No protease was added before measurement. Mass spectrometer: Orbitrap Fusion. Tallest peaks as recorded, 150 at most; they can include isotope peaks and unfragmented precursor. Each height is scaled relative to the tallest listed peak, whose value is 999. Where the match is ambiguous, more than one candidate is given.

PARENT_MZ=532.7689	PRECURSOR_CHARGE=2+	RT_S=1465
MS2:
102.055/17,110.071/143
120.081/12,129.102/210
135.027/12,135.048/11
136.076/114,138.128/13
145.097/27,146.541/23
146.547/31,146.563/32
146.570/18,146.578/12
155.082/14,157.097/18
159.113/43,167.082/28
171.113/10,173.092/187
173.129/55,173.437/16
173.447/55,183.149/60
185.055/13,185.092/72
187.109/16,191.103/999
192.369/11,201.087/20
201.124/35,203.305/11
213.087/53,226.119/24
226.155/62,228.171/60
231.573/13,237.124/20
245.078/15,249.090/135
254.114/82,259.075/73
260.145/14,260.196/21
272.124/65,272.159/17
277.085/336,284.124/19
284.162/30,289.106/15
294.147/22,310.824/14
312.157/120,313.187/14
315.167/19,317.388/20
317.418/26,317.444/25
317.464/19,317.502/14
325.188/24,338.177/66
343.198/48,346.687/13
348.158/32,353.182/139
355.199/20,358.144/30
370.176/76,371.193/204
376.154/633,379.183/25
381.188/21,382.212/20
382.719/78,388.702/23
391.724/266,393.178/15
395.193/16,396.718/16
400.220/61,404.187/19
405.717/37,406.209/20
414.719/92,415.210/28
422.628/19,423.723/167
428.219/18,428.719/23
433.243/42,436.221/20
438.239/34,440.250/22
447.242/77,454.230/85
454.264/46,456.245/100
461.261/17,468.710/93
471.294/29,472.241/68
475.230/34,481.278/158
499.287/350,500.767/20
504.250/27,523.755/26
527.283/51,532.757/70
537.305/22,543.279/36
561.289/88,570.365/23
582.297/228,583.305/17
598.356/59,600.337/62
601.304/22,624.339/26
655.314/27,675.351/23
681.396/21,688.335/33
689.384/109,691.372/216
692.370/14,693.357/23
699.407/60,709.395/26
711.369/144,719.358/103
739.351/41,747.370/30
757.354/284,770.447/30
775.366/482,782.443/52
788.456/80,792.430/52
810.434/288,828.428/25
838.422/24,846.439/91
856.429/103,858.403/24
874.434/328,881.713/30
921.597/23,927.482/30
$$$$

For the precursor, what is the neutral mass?
Subtract 1.00728 from the m/z and multiply the result by 2: 1063.523 Da.

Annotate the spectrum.
191.103 y2; 561.289 y6; 689.384 y7; 788.456 y8; 277.085 b2; 376.154 b3; 504.250 b4; 601.304 b5; 688.335 b6; 775.366 b7; 874.434 b8; 173.092 y2-H2O; 272.159 y3-H2O; 543.279 y6-H2O; 770.447 y8-H2O; 213.087 b2-CH4SO; 259.075 b2-H2O; 312.157 b3-CH4SO; 358.144 b3-H2O; 440.250 b4-CH4SO; 537.305 b5-CH4SO; 624.339 b6-CH4SO; 711.369 b7-CH4SO; 757.354 b7-H2O; 379.183 b7-H2O^2; 810.434 b8-CH4SO; 856.429 b8-H2O; 428.719 b8-H2O^2; 249.090 a2; 348.158 a3; 747.370 a7; 846.439 a8; 500.767 p-CH4SO^2; 157.097 int(PS-CO); 159.113 int(SV-CO); 167.082 int(PS-H2O); 173.129 int(VT-CO); 185.092 int(PS); 187.109 int(SV); 201.124 int(VT); 226.155 int(KP); 228.171 int(VK); 254.114 int(PSS-H2O); 272.124 int(PSS); 313.187 int(KPS); 371.193 int(PSSV); 400.220 int(KPSS); 454.264 int(EVKP); 472.241 int(PSSVT); 102.055 E immonium

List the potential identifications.
M(+15.99)EVKPSSVTA - 99%